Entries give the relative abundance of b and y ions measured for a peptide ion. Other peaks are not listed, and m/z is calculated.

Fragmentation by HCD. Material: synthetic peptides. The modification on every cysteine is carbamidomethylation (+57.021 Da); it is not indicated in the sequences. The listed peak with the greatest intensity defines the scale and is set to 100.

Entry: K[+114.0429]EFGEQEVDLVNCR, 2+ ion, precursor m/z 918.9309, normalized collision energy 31
175.12	15	y1
335.15	25	y2
372.19	63	b2
449.19	95	y3
519.26	66	b3
531.25	4	b8^2+
548.26	53	y4
576.28	13	b4
661.35	100	y5
705.32	31	b5
733.34	6	y12^2+
776.37	98	y6
833.38	12	b6
875.44	64	y7
962.42	12	b7
1004.48	66	y8
1061.49	18	b8
1132.54	60	y9
1176.52	10	b9
1261.58	24	y10
1289.60	7	b10
1318.61	87	y11
1388.67	8	b11
1465.67	100	y12
1594.72	16	y13

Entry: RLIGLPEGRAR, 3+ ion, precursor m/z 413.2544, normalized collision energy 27
175.12	8	y1
230.14	100	y4^2+
246.16	2	y2
270.19	1	b2
343.19	21	y6^2+
399.73	1	y7^2+
428.24	6	y8^2+
440.30	25	b4
459.28	3	y4
484.79	13	y9^2+
496.80	6	b9^2+
532.32	4	b10^2+
541.33	27	y10^2+
553.38	28	b5
588.32	2	y5
685.37	5	y6
779.48	20	b7

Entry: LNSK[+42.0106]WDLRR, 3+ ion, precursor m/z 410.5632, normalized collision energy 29
175.12	13	y1
222.66	26	y3^2+
228.13	4	b2
280.17	1	y4^2+
373.21	9	y5^2+
444.30	9	y3
458.26	9	y6^2+
501.78	73	y7^2+
558.80	100	y8^2+
745.41	1	y5

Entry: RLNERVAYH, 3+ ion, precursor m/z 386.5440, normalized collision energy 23
156.08	39	y1
319.14	3	y2
323.18	6	y5^2+
335.19	3	b5^2+
384.24	1	b3
390.18	2	y3
420.25	9	b7^2+
489.25	4	y4
501.26	3	y8^2+
501.78	100	b8^2+
513.28	5	b4

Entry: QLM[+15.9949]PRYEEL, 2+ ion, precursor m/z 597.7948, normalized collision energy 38
132.10	25	y1
242.15	10	b2
261.14	1	y2
389.19	2	b3
486.24	1	b4
532.25	5	b8^2+
709.35	6	y5
805.40	1	b6
806.40	100	y6
953.44	22	y7
1066.52	3	y8

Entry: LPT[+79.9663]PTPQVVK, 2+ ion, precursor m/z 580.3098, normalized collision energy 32
147.11	52	y1
211.14	28	b2
246.18	22	y2
345.25	7	y3
384.73	10	y7^2+
392.16	54	b3
523.77	82	y9^2+
570.36	43	y5
671.41	12	y6
768.46	100	y7
815.37	17	b7
914.44	13	b8
949.48	5	y8
1013.51	4	b9

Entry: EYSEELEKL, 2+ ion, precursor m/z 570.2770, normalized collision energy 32
132.10	19	y1
260.20	94	y2
293.11	14	b2
380.15	4	b3
389.24	41	y3
424.22	2	y7^2+
502.32	41	y4
509.19	2	b4
631.37	58	y5
760.41	27	y6
847.44	100	y7
1010.50	8	y8

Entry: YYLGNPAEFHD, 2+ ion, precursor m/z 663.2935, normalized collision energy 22
271.10	4	y2
327.13	75	b2
415.18	3	y7^2+
418.17	7	y3
440.22	17	b3
497.24	4	b4
500.23	17	y9^2+
547.21	6	y4
581.76	11	y10^2+
596.77	3	b10^2+
611.28	18	b5
618.25	4	y5
708.34	1	b6
715.30	71	y6
779.37	2	b7
829.35	14	y7
886.37	75	y8
908.41	3	b8
999.45	100	y9
1055.48	2	b9
1162.52	6	y10

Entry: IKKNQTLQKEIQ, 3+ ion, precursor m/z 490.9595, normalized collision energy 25
147.08	55	y1
242.19	10	b2
260.16	10	y2
357.22	10	b6^2+
379.72	5	y6^2+
413.76	20	b7^2+
477.79	10	b8^2+
517.30	15	y4
606.36	45	b10^2+
615.35	60	y10^2+
645.36	40	y5
662.90	100	b11^2+
679.39	75	y11^2+
713.43	10	b6
758.44	20	y6

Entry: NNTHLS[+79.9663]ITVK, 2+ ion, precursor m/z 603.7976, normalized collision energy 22
147.11	100	y1
229.09	85	b2
246.18	34	y2
330.14	39	b3
347.23	78	y3
460.31	41	y4
467.20	59	b4
489.75	42	y8^2+
580.28	52	b5
627.31	67	y5
740.40	36	y6
860.37	20	b7
877.45	75	y7
978.50	52	y8
1060.48	50	b9

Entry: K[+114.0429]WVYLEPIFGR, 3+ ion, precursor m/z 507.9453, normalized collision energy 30
175.12	3	y1
232.14	5	y2
295.18	49	y5^2+
379.21	37	y3
429.22	3	b2
492.29	18	y4
528.29	11	b3
572.31	2	b8^2+
589.35	100	y5
691.36	27	b4
718.39	8	y6
804.44	26	b5
831.47	2	y7
933.48	14	b6

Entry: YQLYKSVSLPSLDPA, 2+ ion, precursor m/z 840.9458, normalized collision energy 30
187.11	100	y2
292.13	19	b2
302.13	18	y3
405.21	11	b3
568.28	4	b4
599.30	25	y6
696.37	2	b5
712.39	3	y7
783.40	5	b6
882.47	6	b7
969.50	5	b8
1082.59	18	b9
1266.67	2	b11
1379.76	2	b12
1494.78	11	b13